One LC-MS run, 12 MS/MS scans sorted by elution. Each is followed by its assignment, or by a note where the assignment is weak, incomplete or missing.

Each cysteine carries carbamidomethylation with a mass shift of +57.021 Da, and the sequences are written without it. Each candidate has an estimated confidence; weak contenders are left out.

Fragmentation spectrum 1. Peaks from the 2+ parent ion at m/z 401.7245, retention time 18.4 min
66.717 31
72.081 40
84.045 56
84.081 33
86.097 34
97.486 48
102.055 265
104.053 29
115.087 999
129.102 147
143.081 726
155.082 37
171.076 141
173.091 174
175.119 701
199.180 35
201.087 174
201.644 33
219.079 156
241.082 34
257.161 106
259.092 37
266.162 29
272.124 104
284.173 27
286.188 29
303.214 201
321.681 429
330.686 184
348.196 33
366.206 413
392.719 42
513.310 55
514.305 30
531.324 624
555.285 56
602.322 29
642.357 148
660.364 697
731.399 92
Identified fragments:
  175.119 y1
  303.214 y2
  531.324 y4
  266.162 y4(2+)
  660.364 y5
  330.686 y5(2+)
  731.399 y6
  366.206 y6(2+)
  143.081 b2
  272.124 b3
  286.188 y2-NH3
  513.310 y4-H2O
  514.305 y4-NH3
  257.161 y4-H2O(2+)
  642.357 y5-H2O
  321.681 y5-H2O(2+)
  115.087 a2
  392.719 precursor-H2O(2+)
  173.091 int(AE-CO)
  201.087 int(AE)
  241.082 int(EE-H2O)
  259.092 int(EE)
  72.081 imm V
  84.045 imm E-H2O
  84.081 imm K-NH3
  102.055 imm E
Likeliest peptide: AAEEVKR - moderate, 65%

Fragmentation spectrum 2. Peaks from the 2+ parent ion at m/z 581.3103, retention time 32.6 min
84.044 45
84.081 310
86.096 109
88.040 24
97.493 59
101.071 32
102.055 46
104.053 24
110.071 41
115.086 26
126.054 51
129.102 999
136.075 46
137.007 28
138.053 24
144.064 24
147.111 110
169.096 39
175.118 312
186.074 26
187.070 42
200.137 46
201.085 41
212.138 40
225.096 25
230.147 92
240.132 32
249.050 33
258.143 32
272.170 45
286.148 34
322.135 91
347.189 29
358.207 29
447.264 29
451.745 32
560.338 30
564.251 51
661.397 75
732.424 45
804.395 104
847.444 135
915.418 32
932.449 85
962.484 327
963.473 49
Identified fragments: no assignments
Likeliest peptide: unidentified

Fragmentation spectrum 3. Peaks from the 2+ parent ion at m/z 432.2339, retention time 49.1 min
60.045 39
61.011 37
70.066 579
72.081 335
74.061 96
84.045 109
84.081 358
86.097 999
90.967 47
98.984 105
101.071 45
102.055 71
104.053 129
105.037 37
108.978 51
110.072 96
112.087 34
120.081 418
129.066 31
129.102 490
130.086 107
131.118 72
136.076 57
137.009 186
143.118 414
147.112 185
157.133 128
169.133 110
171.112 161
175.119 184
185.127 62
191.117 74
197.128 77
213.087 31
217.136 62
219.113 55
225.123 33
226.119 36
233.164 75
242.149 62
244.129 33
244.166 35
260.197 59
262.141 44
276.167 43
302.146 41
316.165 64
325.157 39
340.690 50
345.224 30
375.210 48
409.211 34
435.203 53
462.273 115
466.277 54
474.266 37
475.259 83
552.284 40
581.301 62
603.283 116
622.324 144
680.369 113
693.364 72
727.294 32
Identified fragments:
  147.112 y1
  262.141 y2
  409.211 y3
  622.324 y6
  242.149 b2
  129.102 y1-H2O
  130.086 y1-NH3
  244.129 y2-H2O
  225.123 b2-NH3
  84.045 imm Q-NH3
  84.081 imm K-NH3
  86.097 imm L/I
  101.071 imm Q
  120.081 imm F
Likeliest peptide: IQAAAFDK - weak, 40%

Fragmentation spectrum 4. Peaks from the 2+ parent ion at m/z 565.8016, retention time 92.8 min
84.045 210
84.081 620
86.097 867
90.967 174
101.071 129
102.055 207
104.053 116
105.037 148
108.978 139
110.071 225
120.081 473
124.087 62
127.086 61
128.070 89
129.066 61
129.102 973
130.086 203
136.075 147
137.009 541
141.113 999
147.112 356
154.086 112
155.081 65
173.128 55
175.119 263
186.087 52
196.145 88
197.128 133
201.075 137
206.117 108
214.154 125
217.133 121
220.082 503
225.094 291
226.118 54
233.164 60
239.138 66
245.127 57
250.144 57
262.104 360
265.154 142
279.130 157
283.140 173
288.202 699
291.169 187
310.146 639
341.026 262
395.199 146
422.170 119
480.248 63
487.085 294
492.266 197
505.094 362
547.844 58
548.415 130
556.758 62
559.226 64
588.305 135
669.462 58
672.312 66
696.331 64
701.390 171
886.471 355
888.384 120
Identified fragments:
  175.119 y1
  288.202 y2
  588.305 y5
  701.390 y6
  886.471 y8
  492.266 y9(2+)
  245.127 b2
  217.133 a2
  283.140 int(PGQ)
  84.045 imm Q-NH3
  86.097 imm L/I
  101.071 imm Q
  120.081 imm F
Likeliest peptide: FPGQLNADLR - strong, 85%

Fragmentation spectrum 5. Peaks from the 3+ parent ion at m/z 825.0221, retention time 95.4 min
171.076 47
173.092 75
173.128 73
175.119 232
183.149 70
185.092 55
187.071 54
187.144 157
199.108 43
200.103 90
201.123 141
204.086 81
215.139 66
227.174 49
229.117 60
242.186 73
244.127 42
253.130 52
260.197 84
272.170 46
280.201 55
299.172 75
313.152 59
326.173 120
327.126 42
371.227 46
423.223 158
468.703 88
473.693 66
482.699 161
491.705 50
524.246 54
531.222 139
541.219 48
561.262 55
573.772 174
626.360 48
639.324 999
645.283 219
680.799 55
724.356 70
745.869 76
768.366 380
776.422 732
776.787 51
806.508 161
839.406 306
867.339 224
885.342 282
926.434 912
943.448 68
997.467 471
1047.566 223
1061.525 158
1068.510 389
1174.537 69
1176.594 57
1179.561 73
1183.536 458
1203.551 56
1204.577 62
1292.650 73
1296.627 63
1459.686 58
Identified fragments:
  175.119 y1
  639.324 y5
  768.366 y6
  839.406 y7
  926.434 y8
  997.467 y9
  1068.510 y10
  1183.536 y11
  1296.627 y12
  745.869 y14(2+)
  173.092 b2
  244.127 b3
  541.219 b5
  491.705 b10-H3PO4(2+)
  187.071 int(DA)
  201.123 int(ID-CO)
  229.117 int(ID)
  326.173 int(PID)
  423.223 int(PPID)
Likeliest peptide: TAACHTSSS(+79.97)PPIDAASAEPYGFR - weak, 55% / TAACHTSS(+79.97)SPPIDAASAEPYGFR - very weak, 20% / TAACHTS(+79.97)SSPPIDAASAEPYGFR - very weak, 15% / TAACHT(+79.97)SSSPPIDAASAEPYGFR - very weak, 10%
Positional isomers that this scan does not fully resolve.

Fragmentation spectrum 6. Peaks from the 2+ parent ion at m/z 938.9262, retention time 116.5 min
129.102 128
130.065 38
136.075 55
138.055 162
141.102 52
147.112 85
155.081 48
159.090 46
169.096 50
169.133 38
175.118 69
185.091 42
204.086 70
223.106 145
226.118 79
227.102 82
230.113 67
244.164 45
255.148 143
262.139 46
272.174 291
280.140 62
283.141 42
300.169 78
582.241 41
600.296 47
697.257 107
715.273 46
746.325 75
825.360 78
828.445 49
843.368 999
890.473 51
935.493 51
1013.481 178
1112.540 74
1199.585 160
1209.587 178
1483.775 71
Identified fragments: no assignments
Likeliest peptide: unassigned

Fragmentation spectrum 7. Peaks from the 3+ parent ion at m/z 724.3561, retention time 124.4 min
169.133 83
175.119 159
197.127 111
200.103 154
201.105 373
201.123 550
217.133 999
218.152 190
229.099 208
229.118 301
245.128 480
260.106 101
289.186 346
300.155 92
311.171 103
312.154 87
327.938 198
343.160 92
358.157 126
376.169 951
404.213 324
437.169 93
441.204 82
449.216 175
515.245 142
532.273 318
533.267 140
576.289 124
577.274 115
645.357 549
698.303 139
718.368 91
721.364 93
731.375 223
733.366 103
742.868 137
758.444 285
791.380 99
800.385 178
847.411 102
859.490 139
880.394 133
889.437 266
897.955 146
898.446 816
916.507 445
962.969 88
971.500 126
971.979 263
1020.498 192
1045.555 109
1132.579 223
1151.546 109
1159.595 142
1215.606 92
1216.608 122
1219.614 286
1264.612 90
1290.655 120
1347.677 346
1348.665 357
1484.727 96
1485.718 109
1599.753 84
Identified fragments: no assignments
Likeliest peptide: unassigned

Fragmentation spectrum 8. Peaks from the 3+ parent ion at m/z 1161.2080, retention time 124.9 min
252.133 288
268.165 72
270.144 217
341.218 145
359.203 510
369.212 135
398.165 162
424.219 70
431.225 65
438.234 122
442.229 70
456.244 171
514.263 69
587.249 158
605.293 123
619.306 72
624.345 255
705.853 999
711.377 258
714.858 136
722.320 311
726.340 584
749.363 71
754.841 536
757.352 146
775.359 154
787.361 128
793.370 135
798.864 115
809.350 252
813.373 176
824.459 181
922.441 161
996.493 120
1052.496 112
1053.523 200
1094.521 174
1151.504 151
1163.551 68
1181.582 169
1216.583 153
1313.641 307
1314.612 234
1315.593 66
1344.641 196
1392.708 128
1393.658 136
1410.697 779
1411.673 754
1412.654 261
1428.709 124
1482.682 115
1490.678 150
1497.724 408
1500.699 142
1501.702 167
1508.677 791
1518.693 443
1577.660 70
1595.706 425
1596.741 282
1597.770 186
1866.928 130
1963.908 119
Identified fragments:
  359.203 y3
  722.320 y6
  809.350 y7
  922.441 y8
  1151.504 y11
  1508.677 y14
  754.841 y14(2+)
  1595.706 y15
  1963.908 y19
  442.229 b5
  605.293 b6
  793.370 b8
  1518.693 b15
  624.345 y6-H3PO4
  711.377 y7-H3PO4
  824.459 y8-H3PO4
  1053.523 y11-H3PO4
  1216.583 y12-H3PO4
  1313.641 y13-H3PO4
  1410.697 y14-H3PO4
  1490.678 y14-H2O
  705.853 y14-H3PO4(2+)
  1497.724 y15-H3PO4
  749.363 y15-H3PO4(2+)
  1094.521 y21-NH3(2+)
  1596.741 y31-H2O(2+)
  424.219 b5-H2O
  775.359 b8-H2O
  1500.699 b15-H2O
  252.133 int(PTA-H2O)
  268.165 int(PGL)
  270.144 int(PTA)
  369.212 int(PTAV)
  398.165 int(PGQD)
  431.225 int(PGLY)
  456.244 int(PTAVS)
  619.306 int(PGLYTS)
  1501.702 b15-H2O 13C
Likeliest peptide: SSPGLYTSPGQDSLQPTAVSPPYGGDISPVS(+79.97)PSR - strong, 90%

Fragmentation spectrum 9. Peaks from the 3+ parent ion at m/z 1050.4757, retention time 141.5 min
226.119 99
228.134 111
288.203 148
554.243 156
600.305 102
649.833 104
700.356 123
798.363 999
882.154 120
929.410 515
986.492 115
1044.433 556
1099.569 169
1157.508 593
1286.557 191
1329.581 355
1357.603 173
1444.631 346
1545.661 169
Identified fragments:
  929.410 y7
  1044.433 y8
  228.134 b2
Likeliest peptide: LNNLCLELYPAPRDSYDADGTLCRS(+79.97)R - very weak, 20% / LNNLCLELYPAPRDS(+79.97)YDADGTLCRSR - very weak, 10% / LNNLCLELYPAPRDSYDADGT(+79.97)LCRSR - very weak, 5%
Positional isomers that this scan does not fully resolve.

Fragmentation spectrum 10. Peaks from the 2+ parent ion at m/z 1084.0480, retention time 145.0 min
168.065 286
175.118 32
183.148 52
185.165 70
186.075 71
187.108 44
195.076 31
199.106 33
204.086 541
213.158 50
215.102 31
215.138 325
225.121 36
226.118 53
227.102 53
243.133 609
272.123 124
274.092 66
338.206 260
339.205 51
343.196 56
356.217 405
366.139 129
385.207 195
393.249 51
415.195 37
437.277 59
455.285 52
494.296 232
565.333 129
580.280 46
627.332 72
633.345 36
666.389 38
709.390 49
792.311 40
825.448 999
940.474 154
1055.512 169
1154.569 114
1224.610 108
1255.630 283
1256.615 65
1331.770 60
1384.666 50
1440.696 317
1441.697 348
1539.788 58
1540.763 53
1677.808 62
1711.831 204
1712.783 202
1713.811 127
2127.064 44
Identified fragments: no assignments
Likeliest peptide: unidentified
Part of the spectrum fits: EILVGDVGQTVDDPYATFVK, 2+, precursor 1083.55. Ions: b2 243.133, b3 356.217, y3 393.249, b4 455.285, y4 494.296, y5 565.333, b6 627.332, y7 825.448, y8 940.474, y9 1055.512, y10 1154.569, y13 1440.696

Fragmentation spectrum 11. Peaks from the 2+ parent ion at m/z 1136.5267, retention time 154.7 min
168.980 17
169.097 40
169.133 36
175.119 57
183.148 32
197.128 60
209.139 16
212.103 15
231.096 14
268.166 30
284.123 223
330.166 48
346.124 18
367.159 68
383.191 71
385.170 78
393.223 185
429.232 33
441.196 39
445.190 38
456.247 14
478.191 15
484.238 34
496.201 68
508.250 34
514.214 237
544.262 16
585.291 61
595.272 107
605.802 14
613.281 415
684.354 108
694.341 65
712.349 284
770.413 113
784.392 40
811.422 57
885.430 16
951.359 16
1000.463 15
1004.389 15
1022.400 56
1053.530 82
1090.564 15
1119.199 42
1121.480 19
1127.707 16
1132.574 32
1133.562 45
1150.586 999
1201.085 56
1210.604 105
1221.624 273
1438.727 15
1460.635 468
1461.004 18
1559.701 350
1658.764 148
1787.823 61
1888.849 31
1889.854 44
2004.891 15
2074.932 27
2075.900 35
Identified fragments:
  175.119 y1
  393.223 y3
  508.250 y4
  784.392 y6
  1053.530 y9
  1150.586 y10
  1221.624 y11
  1889.854 y16
  2075.900 y18
  197.128 b2
  268.166 b3
  383.191 b4
  1132.574 y10-H2O
  1133.562 y10-NH3
  595.272 b6-H3PO4
  694.341 b7-H3PO4
  169.133 a2
  284.123 int(PAD)
Likeliest peptide: VPADT(+79.97)EVVCAPPTAYIDFAR - very strong, 98%

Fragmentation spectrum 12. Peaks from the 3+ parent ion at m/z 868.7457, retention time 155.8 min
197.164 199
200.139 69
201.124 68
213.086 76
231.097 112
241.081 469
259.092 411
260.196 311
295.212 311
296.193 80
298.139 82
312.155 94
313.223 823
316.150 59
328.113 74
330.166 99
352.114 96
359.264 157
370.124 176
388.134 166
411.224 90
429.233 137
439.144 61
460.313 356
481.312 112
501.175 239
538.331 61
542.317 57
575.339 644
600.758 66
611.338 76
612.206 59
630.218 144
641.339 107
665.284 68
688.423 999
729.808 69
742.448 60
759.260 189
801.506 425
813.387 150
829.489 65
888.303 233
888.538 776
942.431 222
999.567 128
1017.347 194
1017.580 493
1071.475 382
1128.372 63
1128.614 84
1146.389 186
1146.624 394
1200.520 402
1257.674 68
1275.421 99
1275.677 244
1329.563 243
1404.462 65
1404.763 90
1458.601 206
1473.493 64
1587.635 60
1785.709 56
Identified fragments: no assignments
Likeliest peptide: no peptide assigned

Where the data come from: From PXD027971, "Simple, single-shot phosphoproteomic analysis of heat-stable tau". The study's record names Macaca mulatta and Rattus norvegicus. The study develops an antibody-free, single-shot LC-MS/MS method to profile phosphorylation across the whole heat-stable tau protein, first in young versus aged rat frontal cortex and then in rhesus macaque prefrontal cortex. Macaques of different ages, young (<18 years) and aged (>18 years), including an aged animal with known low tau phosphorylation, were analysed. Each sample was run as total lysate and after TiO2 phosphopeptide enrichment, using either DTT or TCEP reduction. Conditions of this sample: material: dorsolateral prefrontal cortex; time: 25.3 years of age; age group: aged; extract: heat-stable fraction, total lysate (unenriched). The proteins were cleaved with trypsin. Data acquired on Q Exactive.